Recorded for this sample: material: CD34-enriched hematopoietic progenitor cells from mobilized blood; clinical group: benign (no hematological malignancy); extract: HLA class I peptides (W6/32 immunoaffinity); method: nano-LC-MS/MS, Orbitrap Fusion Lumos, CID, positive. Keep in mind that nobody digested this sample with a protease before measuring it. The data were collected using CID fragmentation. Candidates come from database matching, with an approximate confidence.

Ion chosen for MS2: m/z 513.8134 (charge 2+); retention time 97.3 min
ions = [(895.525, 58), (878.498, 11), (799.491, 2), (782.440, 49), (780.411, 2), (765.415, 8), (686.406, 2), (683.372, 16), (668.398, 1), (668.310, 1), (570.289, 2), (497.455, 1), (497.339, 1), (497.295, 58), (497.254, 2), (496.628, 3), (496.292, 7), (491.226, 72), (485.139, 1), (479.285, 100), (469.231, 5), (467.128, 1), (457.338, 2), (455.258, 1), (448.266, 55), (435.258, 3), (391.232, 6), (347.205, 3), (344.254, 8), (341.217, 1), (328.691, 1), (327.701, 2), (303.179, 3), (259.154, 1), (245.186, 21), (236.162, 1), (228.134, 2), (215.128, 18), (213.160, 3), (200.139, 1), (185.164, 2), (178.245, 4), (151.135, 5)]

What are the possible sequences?
NLLNDIVIL - 99%

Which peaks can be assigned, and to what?
a2 = 200.139, b2 = 228.134, y2 = 245.186, b3 = 341.217, y3 = 344.254, b4 = 455.258, y4 = 457.338, b5 = 570.289, y6-18 = 668.398, b6 = 683.372, y6 = 686.406, b7-17 = 765.415, b7 = 782.440, y7 = 799.491, b8-17 = 878.498, b8 = 895.525

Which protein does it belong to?
Neutrophil elastase (ELANE, P08246), residues 113 to 121.

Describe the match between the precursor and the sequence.
The calculated m/z comes out at 513.8133, for an error of +0.1 ppm.

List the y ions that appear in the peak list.
y2, y3, y4, y6 and y7.

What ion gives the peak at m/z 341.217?
What appears at m/z 341.217 is b3, namely the first 3 residues (NLL), charge 1+.